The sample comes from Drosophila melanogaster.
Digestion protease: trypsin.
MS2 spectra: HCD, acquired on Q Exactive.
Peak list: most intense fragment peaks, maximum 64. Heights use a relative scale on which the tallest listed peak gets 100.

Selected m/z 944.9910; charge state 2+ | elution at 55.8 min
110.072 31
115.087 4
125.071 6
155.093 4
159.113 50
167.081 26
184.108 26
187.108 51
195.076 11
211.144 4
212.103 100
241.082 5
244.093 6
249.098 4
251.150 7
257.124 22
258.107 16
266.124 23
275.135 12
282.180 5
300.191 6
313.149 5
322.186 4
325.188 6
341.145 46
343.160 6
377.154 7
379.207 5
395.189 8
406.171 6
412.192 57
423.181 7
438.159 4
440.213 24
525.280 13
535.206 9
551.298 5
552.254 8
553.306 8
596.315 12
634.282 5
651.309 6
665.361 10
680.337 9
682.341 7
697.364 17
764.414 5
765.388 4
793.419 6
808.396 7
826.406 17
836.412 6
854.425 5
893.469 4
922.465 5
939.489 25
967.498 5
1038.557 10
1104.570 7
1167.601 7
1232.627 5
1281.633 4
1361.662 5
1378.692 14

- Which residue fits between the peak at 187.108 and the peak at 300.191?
  Subtraction gives 113.083, which matches the residue mass of leucine or isoleucine (L/I) (113.084).

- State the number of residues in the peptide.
  It contains 17 residues.

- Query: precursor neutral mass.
  Multiplying (m/z − 1.00728) by 2 gives a neutral mass of 1887.967 Da.

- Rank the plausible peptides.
  SVLPNPNEVLETALHQQ
Certainty: 99%
Also possible: none found

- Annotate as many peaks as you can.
  275.135 y2 | 412.192 y3 | 525.280 y4 | 596.315 y5 | 697.364 y6 | 826.406 y7 | 939.489 y8 | 1038.557 y9 | 1167.601 y10 | 1281.633 y11 | 1378.692 y12 | 187.108 b2 | 300.191 b3 | 257.124 y2-18 | 258.107 y2-17 | 680.337 y6-17 | 808.396 y7-18 | 922.465 y8-17 | 1361.662 y12-17 | 282.180 b3-18 | 159.113 a2 | 184.108 internal PN-28 | 211.144 internal LP | 212.103 internal PN | 244.093 internal NE | 251.150 internal LH | 266.124 internal HQ | 322.186 internal ALH | 325.188 internal LPN | 341.145 internal PNE | 343.160 internal NEV | 379.207 internal LHQ | 440.213 internal PNEV | 651.309 internal PNPNEV | 682.341 internal PNEVLE | 110.072 imm. H

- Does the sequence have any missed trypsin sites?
  None were missed.

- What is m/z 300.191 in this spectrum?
  The peak at m/z 300.191 is the ion b3, which here means the first 3 residues (SVL), charge 1+.

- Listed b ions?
  b2 and b3.